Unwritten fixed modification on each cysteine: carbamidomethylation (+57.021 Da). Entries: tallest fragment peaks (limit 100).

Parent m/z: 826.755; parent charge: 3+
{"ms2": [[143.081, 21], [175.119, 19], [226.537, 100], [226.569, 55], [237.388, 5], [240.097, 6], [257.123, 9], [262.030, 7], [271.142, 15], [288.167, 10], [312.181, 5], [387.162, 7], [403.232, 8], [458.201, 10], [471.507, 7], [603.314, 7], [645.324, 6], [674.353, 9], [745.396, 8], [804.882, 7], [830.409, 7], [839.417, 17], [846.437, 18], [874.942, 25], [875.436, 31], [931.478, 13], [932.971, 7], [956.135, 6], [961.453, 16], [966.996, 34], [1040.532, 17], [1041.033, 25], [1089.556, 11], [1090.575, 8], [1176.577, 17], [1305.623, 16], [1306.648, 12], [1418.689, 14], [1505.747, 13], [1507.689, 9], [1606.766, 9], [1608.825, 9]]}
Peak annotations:
y_1 +R: 175.119
y_3 +ID: 403.232
y_5 +AE: 603.314
y_6 +A: 674.353
y_7 +A: 745.396
y_8 +T: 846.437
y_9 +D: 961.453
y_10 +K: 1089.556
y_11 +S: 1176.577
y_12 +E: 1305.623
y_13 +L: 1418.689
y_14 +S: 1505.747
y_15 +T: 1606.766
y_16(2+) +A: 839.417
y_17(2+) +A: 874.942
y_18(2+) +I: 931.478
y_19(2+) +A: 966.996
y_20(2+) +F: 1040.532
b_2 +AA: 143.081
b_3 +Q: 271.142
y_16-H2O(2+): 830.409
internal-QQ: 257.123
y_17(2+)+i: 875.436
y_20(2+)+i: 1041.033
Possible identities:
- AAQQFAIAATSLESKDTAAAEIDR [high, 99%]
PTMs: none
Elemental formula: C105H172N30O39
Monoisotopic mass: 2477.2398 Da
Explained intensity: 58%
From protein: Pyruvate decarboxylase (FOMPIDRAFT_1025354, S8DTF3)
Measured neutral mass: 2477.243 Da

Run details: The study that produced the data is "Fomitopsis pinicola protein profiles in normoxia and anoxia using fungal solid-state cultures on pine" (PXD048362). Derived from Fomitopsis pinicola. Proteolysis: trypsin. Acquisition was done on Orbitrap Exploris 480.